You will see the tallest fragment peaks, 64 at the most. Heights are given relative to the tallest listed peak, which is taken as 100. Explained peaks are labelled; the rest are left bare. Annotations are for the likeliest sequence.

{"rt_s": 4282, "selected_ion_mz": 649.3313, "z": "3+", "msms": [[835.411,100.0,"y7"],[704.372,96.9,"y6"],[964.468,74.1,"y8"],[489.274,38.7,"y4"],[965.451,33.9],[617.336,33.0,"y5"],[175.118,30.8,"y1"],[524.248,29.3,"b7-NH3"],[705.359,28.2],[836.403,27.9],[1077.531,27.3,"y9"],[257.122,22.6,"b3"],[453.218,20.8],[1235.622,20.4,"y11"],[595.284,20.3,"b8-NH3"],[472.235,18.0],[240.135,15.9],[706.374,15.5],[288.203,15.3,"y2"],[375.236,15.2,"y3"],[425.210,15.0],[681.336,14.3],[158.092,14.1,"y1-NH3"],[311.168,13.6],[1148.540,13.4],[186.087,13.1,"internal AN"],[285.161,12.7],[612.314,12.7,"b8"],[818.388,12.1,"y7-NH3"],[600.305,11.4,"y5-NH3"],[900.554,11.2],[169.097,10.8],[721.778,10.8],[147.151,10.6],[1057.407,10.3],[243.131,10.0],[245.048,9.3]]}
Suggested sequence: AANAGGVAVSALEMSQNSLR, 99%
Mass error: +1.7 ppm
Cleavages seen: 12 of 19
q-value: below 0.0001
Taxon: Streptococcus pneumoniae

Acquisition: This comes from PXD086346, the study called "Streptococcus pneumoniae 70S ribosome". Taxon: Streptococcus pneumoniae TIGR4. Recorded for this sample: strain: TIGR4; material: purified 70S ribosome; extract: in-gel trypsin digest, three gel slices. The sample was digested using trypsin. Source instrument: Q Exactive HF.